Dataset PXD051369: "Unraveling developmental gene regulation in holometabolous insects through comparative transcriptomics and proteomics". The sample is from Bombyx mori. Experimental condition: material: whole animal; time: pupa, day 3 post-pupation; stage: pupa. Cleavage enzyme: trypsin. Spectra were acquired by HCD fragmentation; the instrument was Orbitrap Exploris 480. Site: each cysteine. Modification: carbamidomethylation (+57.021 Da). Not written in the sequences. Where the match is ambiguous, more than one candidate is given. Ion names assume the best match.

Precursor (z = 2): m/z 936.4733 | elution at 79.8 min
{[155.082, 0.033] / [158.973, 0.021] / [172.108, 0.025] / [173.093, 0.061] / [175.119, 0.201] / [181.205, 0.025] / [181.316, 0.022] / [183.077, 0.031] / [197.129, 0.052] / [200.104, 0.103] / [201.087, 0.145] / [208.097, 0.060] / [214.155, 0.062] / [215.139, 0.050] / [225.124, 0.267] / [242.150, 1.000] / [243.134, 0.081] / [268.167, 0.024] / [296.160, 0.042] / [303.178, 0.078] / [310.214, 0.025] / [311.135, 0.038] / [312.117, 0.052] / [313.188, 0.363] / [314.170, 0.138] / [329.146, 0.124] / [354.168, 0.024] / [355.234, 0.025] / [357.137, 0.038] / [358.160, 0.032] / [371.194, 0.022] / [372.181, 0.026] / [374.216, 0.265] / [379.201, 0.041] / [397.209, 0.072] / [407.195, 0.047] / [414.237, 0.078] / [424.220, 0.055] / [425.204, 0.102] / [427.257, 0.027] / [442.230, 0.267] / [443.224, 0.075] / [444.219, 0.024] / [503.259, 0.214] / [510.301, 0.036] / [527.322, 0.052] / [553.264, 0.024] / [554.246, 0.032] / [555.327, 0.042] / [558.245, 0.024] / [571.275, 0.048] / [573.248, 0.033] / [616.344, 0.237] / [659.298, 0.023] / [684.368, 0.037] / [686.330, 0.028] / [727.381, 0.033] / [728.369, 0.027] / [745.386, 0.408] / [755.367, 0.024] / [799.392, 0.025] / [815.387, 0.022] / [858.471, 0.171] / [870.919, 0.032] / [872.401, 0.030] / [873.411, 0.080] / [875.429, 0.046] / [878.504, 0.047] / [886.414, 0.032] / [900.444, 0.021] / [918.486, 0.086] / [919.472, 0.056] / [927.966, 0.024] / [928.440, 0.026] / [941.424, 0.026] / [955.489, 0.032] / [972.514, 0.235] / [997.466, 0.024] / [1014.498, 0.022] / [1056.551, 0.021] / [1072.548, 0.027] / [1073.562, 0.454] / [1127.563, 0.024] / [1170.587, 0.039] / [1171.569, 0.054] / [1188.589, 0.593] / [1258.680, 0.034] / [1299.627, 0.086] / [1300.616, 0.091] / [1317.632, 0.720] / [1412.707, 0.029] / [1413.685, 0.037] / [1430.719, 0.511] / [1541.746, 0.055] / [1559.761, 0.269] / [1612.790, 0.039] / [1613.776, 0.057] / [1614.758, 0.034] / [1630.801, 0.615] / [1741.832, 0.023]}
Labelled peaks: 172.108 = int. QA-CO; 173.093 = int. AE-CO; 175.119 = y1; 183.077 = int. AE-H2O; 200.104 = int. QA; 201.087 = int. AE; 214.155 = a2; 215.139 = int. EL-CO; 225.124 = b2-NH3; 242.150 = b2; 243.134 = int. EL; 296.160 = b3-NH3; 303.178 = y2; 311.135 = int. QAE-H2O; 313.188 = b3; 314.170 = int. AEL; 329.146 = int. QAE; 358.160 = int. LED; 374.216 = y3; 414.237 = a4; 424.220 = b4-H2O; 425.204 = b4-NH3; 442.230 = b4; 503.259 = y4; 616.344 = y5; 727.381 = y6-H2O; 745.386 = y6; 799.392 = b7; 858.471 = y7; 870.919 = y15-H2O^2; 927.966 = parent-NH3^2; 955.489 = y8-NH3; 972.514 = y8; 1073.562 = y9; 1127.563 = b10; 1170.587 = y10-H2O; 1171.569 = y10-NH3; 1188.589 = y10; 1299.627 = y11-H2O; 1300.616 = y11-NH3; 1317.632 = y11; 1412.707 = y12-H2O; 1413.685 = y12-NH3; 1430.719 = y12; 1541.746 = y13-H2O; 1559.761 = y13; 1612.790 = y14-H2O; 1613.776 = y14-NH3; 1630.801 = y14; 1741.832 = y15-NH3
Top candidate: LQAELEDTNIELEAQR
Certainty: 0.99
Molecular formula: C78H130N22O31
Error: +2.6 ppm
Share of listed intensity explained: 83%
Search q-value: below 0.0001
Neutral mass: 1870.932 Da
Order taken from the database: L1-Q2